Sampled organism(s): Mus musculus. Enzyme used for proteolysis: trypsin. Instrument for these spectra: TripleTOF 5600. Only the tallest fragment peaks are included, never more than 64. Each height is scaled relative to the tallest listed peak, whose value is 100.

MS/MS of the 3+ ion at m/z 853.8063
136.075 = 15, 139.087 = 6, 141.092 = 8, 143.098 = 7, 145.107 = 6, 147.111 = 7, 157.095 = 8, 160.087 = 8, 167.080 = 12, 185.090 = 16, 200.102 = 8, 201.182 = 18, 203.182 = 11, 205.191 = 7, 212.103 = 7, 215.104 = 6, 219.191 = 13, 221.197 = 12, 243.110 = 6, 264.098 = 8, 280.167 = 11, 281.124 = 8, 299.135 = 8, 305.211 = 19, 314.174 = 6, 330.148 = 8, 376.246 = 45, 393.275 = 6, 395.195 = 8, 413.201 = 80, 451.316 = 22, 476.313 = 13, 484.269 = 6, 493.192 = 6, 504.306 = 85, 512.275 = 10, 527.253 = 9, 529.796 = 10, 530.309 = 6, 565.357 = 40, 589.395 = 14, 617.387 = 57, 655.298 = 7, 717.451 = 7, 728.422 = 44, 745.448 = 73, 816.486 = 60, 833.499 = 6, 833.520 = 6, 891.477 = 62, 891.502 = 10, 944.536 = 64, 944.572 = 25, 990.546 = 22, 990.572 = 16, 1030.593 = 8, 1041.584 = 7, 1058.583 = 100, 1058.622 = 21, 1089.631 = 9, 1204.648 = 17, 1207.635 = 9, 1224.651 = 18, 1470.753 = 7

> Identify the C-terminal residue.
Lysine (K).

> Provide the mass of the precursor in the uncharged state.
It is 2558.397 Da, since (m/z − 1.00728) × 3 gives that value.

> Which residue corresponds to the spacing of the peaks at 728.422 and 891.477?
The distance between the peaks is 163.055, which fits the residue mass of tyrosine (Y), 163.063.

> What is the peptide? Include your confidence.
{"[iTRAQ8plex]-AQIQAQNPSIDVVYYNK[iTRAQ8plex]": 0.99}

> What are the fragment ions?
136.075 → imm Y
157.095 → internal-PS-CO
167.080 → internal-PS-H2O
185.090 → internal-PS
200.102 → internal-QA
212.103 → internal-NP
281.124 → internal-NPS-H2O
299.135 → internal-NPS
305.211 → tag ion
376.246 → b1
413.201 → internal-PSID
451.316 → y1
476.313 → a2
504.306 → b2
565.357 → y2
589.395 → a3
617.387 → b3
717.451 → a4
728.422 → y3
745.448 → b4
816.486 → b5
891.477 → y4
944.536 → b6
990.546 → y5
1030.593 → a7
1058.583 → b7
1089.631 → y6
1204.648 → y7
1224.651 → b9-H2O
1470.753 → b11

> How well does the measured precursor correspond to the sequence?
Compared with the calculated m/z (853.8057), the error amounts to +0.6 ppm.

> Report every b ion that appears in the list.
b1, b2, b3, b4, b5, b6, b7 and b11.